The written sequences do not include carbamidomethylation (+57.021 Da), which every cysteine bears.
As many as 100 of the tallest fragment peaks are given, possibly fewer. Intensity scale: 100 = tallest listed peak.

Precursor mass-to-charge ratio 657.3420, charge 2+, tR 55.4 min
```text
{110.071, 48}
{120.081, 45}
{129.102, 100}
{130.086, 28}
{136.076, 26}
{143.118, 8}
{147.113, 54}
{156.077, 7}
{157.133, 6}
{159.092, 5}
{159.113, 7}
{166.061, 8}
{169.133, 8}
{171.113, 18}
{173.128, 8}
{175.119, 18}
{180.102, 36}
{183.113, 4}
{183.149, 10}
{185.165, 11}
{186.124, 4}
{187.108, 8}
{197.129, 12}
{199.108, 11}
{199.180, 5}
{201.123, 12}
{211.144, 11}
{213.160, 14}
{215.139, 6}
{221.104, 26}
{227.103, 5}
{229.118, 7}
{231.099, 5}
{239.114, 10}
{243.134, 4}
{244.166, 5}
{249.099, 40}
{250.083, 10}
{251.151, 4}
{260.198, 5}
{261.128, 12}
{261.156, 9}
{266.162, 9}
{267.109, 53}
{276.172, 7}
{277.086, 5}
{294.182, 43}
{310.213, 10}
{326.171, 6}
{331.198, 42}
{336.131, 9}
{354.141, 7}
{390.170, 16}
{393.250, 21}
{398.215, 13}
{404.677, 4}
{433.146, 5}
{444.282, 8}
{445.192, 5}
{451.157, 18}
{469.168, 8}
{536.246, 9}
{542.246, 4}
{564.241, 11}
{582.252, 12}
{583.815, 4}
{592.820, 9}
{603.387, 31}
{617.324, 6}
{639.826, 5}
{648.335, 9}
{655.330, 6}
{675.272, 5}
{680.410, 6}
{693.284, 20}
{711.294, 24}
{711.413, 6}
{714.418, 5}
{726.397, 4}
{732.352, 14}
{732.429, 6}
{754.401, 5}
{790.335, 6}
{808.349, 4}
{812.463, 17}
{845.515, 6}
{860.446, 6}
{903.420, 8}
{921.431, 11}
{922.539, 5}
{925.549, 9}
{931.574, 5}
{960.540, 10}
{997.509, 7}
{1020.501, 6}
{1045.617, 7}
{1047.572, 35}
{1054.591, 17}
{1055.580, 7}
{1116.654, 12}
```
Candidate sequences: {"EHSDIEPIVFK": 0.99}
Mods: none
Theoretical neutral mass: 1312.6663 Da
Mass error: +2.4 ppm
Cleavages seen: 10 of 10
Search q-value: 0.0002
Fragment annotation: 147.113 = y1, 294.182 = y2, 393.250 = y3, 603.387 = y5, 732.429 = y6, 845.515 = y7, 960.540 = y8, 1047.572 = y9, 592.820 = y10²⁺, 267.109 = b2, 354.141 = b3, 469.168 = b4, 582.252 = b5, 711.294 = b6, 808.349 = b7, 404.677 = b7²⁺, 921.431 = b8, 1020.501 = b9, 129.102 = y1-H2O, 130.086 = y1-NH3, 276.172 = y2-H2O, 714.418 = y6-H2O, 583.815 = y10-H2O²⁺, 249.099 = b2-H2O, 336.131 = b3-H2O, 451.157 = b4-H2O, 564.241 = b5-H2O, 693.284 = b6-H2O, 790.335 = b7-H2O, 903.420 = b8-H2O, 239.114 = a2, 648.335 = prec-H2O²⁺, 183.149 = internal PI-CO, 185.165 = internal IV-CO, 199.108 = internal EP-CO, 201.123 = internal DI-CO, 211.144 = internal PI, 213.160 = internal IV, 215.139 = internal IE-CO, 227.103 = internal EP, 229.118 = internal DI, 243.134 = internal IE, 310.213 = internal PIV, 445.192 = internal SDIE, 110.071 = H immonium, 120.081 = F immonium

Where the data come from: Protease: trypsin. Instrument and fragmentation method: Orbitrap Exploris 480, HCD.